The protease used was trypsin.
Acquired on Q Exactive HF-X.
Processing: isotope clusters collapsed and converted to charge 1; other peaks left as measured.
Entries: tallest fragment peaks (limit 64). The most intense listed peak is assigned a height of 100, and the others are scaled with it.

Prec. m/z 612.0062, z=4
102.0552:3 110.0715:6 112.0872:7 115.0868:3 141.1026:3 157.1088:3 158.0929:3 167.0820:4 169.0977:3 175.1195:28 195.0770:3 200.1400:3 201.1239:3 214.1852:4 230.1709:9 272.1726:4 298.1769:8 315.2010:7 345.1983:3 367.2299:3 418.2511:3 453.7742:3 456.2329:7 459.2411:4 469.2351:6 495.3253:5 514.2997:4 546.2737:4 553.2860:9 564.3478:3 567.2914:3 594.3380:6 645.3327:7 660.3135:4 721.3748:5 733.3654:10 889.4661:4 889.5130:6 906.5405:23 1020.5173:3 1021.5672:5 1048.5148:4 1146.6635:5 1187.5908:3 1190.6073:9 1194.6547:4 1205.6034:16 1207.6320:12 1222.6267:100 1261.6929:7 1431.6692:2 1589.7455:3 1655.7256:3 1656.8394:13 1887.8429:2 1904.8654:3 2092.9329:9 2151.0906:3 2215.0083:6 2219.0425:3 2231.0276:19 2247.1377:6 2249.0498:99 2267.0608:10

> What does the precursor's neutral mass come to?
Mass (neutral) 2443.996 Da, computed as (m/z − 1.00728) × 4.

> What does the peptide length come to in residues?
The peptide has 19 residues.

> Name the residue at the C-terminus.
R, that is, arginine.

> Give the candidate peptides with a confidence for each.
(tmt)-DNSNS(ph)DS(ph)EGEDRRPAGPPR
Confidence: 0.98

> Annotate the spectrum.
* 102.0552 = Imm-E
* 112.0872 = Imm-R-NH3
* 157.1088 = y1-H2O
* 158.0929 = y1-NH3
* 175.1195 = y1
* 230.1709 = whole tag
* 272.1726 = y2
* 345.1983 = b1
* 453.7742 = y8++
* 459.2411 = b2
* 546.2737 = b3
* 567.2914 = y10-NH3++
* 594.3380 = y6
* 660.3135 = b4
* 889.5130 = y8-NH3
* 906.5405 = y8
* 1021.5672 = y9
* 1190.6073 = y11-NH3
* 1207.6320 = y11

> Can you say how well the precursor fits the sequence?
Theoretical m/z = 612.0062, thus error = 0.0 ppm.

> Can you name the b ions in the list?
b1, b2, b3 and b4.